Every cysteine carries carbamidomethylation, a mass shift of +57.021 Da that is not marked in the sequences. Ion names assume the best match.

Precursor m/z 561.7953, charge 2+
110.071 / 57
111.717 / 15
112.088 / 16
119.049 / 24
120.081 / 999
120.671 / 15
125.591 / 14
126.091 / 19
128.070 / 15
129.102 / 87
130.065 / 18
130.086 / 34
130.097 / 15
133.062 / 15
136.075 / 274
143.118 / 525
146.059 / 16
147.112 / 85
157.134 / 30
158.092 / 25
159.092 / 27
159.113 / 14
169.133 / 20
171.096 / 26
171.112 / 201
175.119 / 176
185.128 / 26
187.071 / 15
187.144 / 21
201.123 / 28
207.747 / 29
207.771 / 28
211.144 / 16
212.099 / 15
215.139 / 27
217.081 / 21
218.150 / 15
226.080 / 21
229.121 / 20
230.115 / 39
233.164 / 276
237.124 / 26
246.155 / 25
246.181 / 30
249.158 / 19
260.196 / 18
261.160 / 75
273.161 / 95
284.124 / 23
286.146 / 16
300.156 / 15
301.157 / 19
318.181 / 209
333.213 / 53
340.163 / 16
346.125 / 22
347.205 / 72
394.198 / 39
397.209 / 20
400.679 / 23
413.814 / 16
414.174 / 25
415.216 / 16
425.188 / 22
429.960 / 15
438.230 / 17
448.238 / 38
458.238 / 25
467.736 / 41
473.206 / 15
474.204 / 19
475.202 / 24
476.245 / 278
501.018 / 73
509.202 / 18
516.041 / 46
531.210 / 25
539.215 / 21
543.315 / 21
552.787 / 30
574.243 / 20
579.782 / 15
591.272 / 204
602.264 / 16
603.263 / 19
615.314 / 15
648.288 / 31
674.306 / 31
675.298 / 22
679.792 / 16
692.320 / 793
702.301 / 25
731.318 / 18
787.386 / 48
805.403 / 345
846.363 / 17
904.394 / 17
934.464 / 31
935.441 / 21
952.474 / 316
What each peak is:
- y1 +R, 175.12
- y2 +A, 246.16
- y3 +T, 347.21
- y4 +E, 476.25
- y5 +D, 591.27
- y6 +T, 692.32
- y7 +L, 805.40
- y8 +F, 952.47
- b2 +GI, 171.11
- b3 +F, 318.18
- y1-17, 158.09
- y4-18, 458.24
- y5-17, 574.24
- y6-18, 674.31
- y6-17, 675.30
- y7-18, 787.39
- y7-18^2, 394.20
- y8-18, 934.46
- y8-17, 935.44
- y8-18^2, 467.74
- a2, 143.12
- p-18^2, 552.79
- internal-LT-28, 187.14
- internal-LT, 215.14
- internal-TD, 217.08
- internal-IF-28, 233.16
- internal-IF, 261.16
- internal-TDE, 346.13
- imm R-17, 112.09
- imm F, 120.08
Best match: GIFLTDETAR - 0.50; GLFLTDETAR - 0.50
The sequence fits with Ile and with Leu.

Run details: enzyme=trypsin. MS instrument: Q Exactive | fragmentation: HCD.